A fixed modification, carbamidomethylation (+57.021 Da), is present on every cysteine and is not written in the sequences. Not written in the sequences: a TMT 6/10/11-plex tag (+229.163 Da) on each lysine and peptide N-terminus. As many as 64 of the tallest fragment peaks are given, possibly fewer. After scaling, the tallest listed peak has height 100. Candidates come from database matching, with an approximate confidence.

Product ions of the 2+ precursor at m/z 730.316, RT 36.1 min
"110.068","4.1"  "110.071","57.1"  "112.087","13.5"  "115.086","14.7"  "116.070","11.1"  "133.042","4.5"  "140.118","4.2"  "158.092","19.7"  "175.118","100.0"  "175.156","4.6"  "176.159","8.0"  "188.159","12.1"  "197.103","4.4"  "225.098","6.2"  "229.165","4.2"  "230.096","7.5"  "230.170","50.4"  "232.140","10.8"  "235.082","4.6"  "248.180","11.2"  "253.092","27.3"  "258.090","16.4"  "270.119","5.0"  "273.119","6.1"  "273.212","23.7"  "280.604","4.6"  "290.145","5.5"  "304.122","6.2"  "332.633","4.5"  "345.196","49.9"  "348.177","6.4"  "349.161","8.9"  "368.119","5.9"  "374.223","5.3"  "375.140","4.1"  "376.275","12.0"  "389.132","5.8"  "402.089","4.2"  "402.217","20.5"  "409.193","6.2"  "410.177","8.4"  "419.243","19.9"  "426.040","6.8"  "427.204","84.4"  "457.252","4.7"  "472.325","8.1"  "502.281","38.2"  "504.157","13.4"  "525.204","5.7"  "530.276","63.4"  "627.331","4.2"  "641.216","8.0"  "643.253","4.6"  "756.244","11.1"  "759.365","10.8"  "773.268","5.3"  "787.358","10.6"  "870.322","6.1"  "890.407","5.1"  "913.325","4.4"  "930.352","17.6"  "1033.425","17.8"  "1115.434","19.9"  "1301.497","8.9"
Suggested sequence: DGQPCMDHDR (confidence 99%)
Modifications: only the fixed ones | Calculated monoisotopic mass: 1458.6183 Da
Ions assigned: {"y1": 175.118, "y3": 427.204, "b3": 530.276, "H immonium": 110.071, "cleaved tag": 230.170, "b1": 345.196, "a3": 502.281, "internal-DH": 253.092, "b2": 402.217, "y9": 1115.434, "y1-NH3": 158.092, "b7": 1033.425, "y7": 930.352, "internal-PC": 258.090, "R-NH3 immonium": 112.087, "internal-PCMD": 504.157, "internal-PCMDHD": 756.244, "a5": 759.365, "b5": 787.358, "y3-NH3": 410.177, "internal-PCMDH": 641.216, "internal-PC-CO": 230.096, "y3-H2O": 409.193, "internal-DH-CO": 225.098, "y2-NH3": 273.119, "internal-DHD": 368.119, "internal-PCM": 389.132, "y4-NH3": 525.204, "y2": 290.145, "a2": 374.223, "b9²⁺": 643.253, "C(cam) immonium": 133.042, "y7-NH3": 913.325, "b4": 627.331}

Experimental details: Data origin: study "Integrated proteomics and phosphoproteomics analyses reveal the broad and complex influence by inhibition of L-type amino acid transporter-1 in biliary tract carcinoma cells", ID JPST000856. Sample source (organism): Homo sapiens. The sample: strain: KKU-213; material: biliary tract cancer cells; extract: whole proteome. Enzyme used for proteolysis: trypsin. The mass spectrometer was Q Exactive.